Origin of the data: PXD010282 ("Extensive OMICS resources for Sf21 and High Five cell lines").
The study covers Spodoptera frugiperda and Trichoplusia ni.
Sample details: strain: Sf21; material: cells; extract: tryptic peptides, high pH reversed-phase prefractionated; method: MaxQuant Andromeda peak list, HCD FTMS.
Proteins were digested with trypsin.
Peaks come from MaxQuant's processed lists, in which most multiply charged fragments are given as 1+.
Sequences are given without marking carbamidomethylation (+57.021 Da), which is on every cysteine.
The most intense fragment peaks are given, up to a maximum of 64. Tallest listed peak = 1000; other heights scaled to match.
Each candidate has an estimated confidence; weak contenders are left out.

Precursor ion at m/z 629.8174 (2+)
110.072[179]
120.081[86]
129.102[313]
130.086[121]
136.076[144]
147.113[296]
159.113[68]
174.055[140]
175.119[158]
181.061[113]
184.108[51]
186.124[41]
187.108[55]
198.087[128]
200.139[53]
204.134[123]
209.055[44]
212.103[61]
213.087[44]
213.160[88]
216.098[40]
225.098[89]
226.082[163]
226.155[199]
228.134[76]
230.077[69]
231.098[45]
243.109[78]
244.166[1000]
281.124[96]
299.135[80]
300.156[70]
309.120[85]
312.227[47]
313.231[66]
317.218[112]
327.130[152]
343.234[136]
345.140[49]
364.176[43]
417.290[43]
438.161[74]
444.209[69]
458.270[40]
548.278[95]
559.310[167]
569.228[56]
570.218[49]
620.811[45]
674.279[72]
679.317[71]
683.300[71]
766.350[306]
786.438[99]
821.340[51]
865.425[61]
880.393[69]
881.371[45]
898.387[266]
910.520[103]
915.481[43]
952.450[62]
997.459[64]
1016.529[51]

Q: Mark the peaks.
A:
y1 +K 147.113
y2 +P 244.166
y3 +V 343.234
y5 +TD 559.310
y7 +NI 786.438
y8 +E 915.481
y9 +T 1016.529
b2 +QN 243.109
y1-H2O 129.102
y1-NH3 130.086
y2-H2O 226.155
b2-H2O 225.098
b2-NH3 226.082
b3-NH3 327.130
b5-H2O 569.228
b5-NH3 570.218
b6-NH3 683.300
b8-H2O 898.387
b9-H2O 997.459
p-H2O^2 620.811
int. NT-H2O 198.087
int. NI-CO 200.139
int. TE-H2O 213.087
int. NT 216.098
int. NI 228.134
int. TE 231.098
int. NTE 345.140
int. NITD 444.209

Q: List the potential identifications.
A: QNTENITDVPK
Estimated probability: 99%

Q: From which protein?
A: SFRICE_014256 (SFRICE_014256, A0A2H1VYG6, Spodoptera frugiperda), residues 712 to 722.

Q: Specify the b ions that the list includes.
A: b2.